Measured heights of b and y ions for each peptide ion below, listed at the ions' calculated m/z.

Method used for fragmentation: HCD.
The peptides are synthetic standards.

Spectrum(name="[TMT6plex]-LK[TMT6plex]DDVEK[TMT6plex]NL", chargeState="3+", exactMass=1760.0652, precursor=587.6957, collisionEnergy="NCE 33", mass=[343.25, 350.76, 408.27, 465.79, 515.32, 579.84, 603.40, 709.92, 732.45, 831.51, 930.57, 946.54, 1061.57], int=[40, 50, 579, 999, 80, 110, 70, 50, 40, 180, 10, 90, 10], annotation=["b1", "b2^2+", "b3^2+", "b4^2+", "b5^2+", "b6^2+", "y3", "y8^2+", "y4", "y5", "b4", "y6", "y7"])

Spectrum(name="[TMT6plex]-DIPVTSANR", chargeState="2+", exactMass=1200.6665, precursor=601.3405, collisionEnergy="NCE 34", mass=[175.12, 289.16, 345.20, 360.20, 372.70, 447.23, 458.28, 548.28, 555.33, 647.35, 654.40, 744.40, 755.45, 842.48, 857.48, 913.52, 1027.56], int=[390, 30, 999, 30, 20, 40, 639, 60, 40, 30, 170, 529, 80, 50, 240, 50, 70], annotation=["y1", "y2", "b1", "y3", "y7^2+", "y4", "b2", "y5", "b3", "y6", "b4", "y7", "b5", "b6", "y8", "b7", "b8"])

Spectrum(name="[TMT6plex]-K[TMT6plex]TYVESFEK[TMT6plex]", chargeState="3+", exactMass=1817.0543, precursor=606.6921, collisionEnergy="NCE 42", mass=[294.22, 344.74, 376.28, 426.27, 475.81, 505.32, 540.33, 583.84, 587.43, 652.39, 657.38, 688.48, 721.90, 739.42, 851.54, 868.46, 950.61, 967.53, 1079.65, 1130.59, 1166.68, 1231.64], int=[180, 500, 869, 999, 380, 529, 709, 460, 200, 310, 60, 110, 130, 519, 160, 380, 80, 160, 100, 80, 60, 80], annotation=["b1^2+", "b2^2+", "y1", "b3^2+", "b4^2+", "y2", "b5^2+", "b6^2+", "b1", "y3", "b7^2+", "b2", "b8^2+", "y4", "b3", "y5", "b4", "y6", "b5", "y7", "b6", "y8"])

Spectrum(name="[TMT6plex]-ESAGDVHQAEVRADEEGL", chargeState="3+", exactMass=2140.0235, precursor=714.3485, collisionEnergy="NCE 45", mass=[132.10, 189.12, 359.21, 446.24, 463.23, 517.28, 527.26, 562.78, 574.30, 627.30, 689.33, 788.40, 847.92, 888.44, 925.46, 1017.48, 1088.52, 1216.58, 1353.64], int=[50, 30, 110, 80, 20, 70, 30, 10, 90, 10, 999, 150, 10, 70, 10, 30, 90, 50, 10], annotation=["y1", "y2", "b1", "b2", "b7^2+", "b3", "b8^2+", "b9^2+", "b4", "b10^2+", "b5", "b6", "b14^2+", "y8", "b7", "y9", "y10", "y11", "y12"])

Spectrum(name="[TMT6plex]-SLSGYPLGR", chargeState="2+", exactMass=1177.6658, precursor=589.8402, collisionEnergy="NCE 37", mass=[175.12, 232.14, 317.20, 345.22, 430.29, 442.28, 517.32, 574.34, 605.34, 662.36, 737.40, 749.39, 834.46, 862.48, 947.54], int=[300, 50, 210, 20, 120, 190, 130, 599, 60, 120, 999, 270, 50, 220, 100], annotation=["y1", "y2", "b1", "y3", "b2", "y4", "b3", "b4", "y5", "y6", "b5", "y7", "b6", "y8", "b7"])

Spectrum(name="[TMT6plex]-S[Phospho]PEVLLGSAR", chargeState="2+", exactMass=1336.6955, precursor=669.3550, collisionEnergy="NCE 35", mass=[175.12, 246.16, 333.19, 390.21, 397.17, 503.29, 616.38, 623.26, 715.45, 835.42, 844.49, 941.54, 948.50, 1163.59], int=[450, 60, 30, 120, 649, 120, 190, 80, 200, 120, 50, 999, 40, 20], annotation=["y1", "y2", "y3", "y4", "b1", "y5", "y6", "b3", "y7", "b5", "y8", "y9", "b6", "b9"])

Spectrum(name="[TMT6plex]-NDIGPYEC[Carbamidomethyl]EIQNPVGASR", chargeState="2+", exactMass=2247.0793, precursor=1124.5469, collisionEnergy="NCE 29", mass=[175.12, 262.15, 344.21, 390.21, 459.24, 572.32, 586.33, 629.35, 700.37, 828.43, 889.46, 941.52, 1018.50, 1070.56, 1178.53, 1230.59, 1307.58, 1359.63, 1420.66, 1548.72, 1619.75, 1662.76, 1676.77, 1789.85, 1904.88], int=[86, 57, 143, 114, 999, 400, 257, 257, 114, 86, 86, 114, 143, 57, 29, 143, 171, 57, 86, 86, 171, 114, 314, 200, 57], annotation=["y1", "y2", "b1", "y4", "b2", "b3", "y6", "b4", "y7", "y8", "b6", "y9", "b7", "y10", "b8", "y11", "b9", "y12", "b10", "b11", "y14", "b12", "y15", "y16", "y17"])

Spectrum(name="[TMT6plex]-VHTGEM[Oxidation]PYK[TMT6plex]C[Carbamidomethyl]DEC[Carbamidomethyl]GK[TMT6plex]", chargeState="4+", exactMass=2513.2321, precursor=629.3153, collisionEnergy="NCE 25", mass=[284.18, 297.17, 312.69, 329.24, 376.28, 377.21, 433.30, 450.73, 452.23, 466.30, 499.25, 506.61, 538.94, 559.95, 580.78, 587.95, 593.33, 598.30, 624.37, 630.96, 641.31, 649.97, 677.85, 683.65, 694.65, 713.66, 722.37, 753.41, 759.38, 807.90, 837.40, 839.43, 881.42, 896.94, 900.44, 945.94, 961.46, 974.45, 997.43], int=[20, 30, 40, 10, 20, 230, 160, 819, 20, 110, 20, 90, 310, 30, 40, 80, 200, 170, 20, 20, 130, 10, 130, 100, 50, 10, 90, 80, 80, 999, 30, 20, 70, 10, 90, 10, 30, 10, 60], annotation=["b3^2+", "y3^2+", "b4^2+", "b1", "y1", "b5^2+", "y2", "b6^2+", "y7^3+", "b2", "b7^2+", "b9^3+", "y9^3+", "b10^3+", "b8^2+", "y10^3+", "y3", "b11^3+", "b4", "y11^3+", "b12^3+", "y12^3+", "y7^2+", "y13^3+", "b13^3+", "b14^3+", "y4", "b5", "y8^2+", "y9^2+", "y5", "b10^2+", "y10^2+", "b11^2+", "b6", "y11^2+", "b12^2+", "y12^2+", "y6"])

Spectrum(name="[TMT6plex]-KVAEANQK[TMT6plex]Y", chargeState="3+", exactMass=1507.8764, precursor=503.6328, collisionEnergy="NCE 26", mass=[182.08, 329.21, 364.73, 421.75, 457.33, 485.78, 528.37, 539.34, 657.41, 667.40, 728.45, 781.44, 842.49, 852.48], int=[210, 340, 260, 110, 979, 190, 789, 909, 999, 390, 609, 569, 140, 150], annotation=["y1", "b4^2+", "b5^2+", "b6^2+", "b2", "b7^2+", "b3", "y2", "b4", "y3", "b5", "y4", "b6", "y5"])

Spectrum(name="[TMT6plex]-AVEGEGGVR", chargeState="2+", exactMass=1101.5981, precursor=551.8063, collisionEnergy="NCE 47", mass=[175.12, 274.19, 301.21, 331.21, 388.23, 400.28, 517.27, 529.32, 574.29, 586.34, 703.34, 715.38, 772.40, 802.41, 829.43], int=[999, 80, 559, 50, 480, 300, 40, 320, 360, 340, 110, 190, 220, 150, 340], annotation=["y1", "y2", "b1", "y3", "y4", "b2", "y5", "b3", "y6", "b4", "y7", "b5", "b6", "y8", "b7"])

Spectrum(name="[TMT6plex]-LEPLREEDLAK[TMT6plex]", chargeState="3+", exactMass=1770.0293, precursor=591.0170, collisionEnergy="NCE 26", mass=[343.25, 376.28, 419.77, 447.31, 472.30, 484.29, 548.81, 560.40, 569.35, 606.33, 650.38, 662.87, 675.42, 682.43, 714.90, 933.51], int=[60, 110, 90, 140, 220, 40, 160, 529, 30, 999, 320, 60, 110, 40, 80, 50], annotation=["b1", "y1", "b5^2+", "y2", "b2", "b6^2+", "b7^2+", "y3", "b3", "b8^2+", "y9^2+", "b9^2+", "y4", "b4", "y10^2+", "y6"])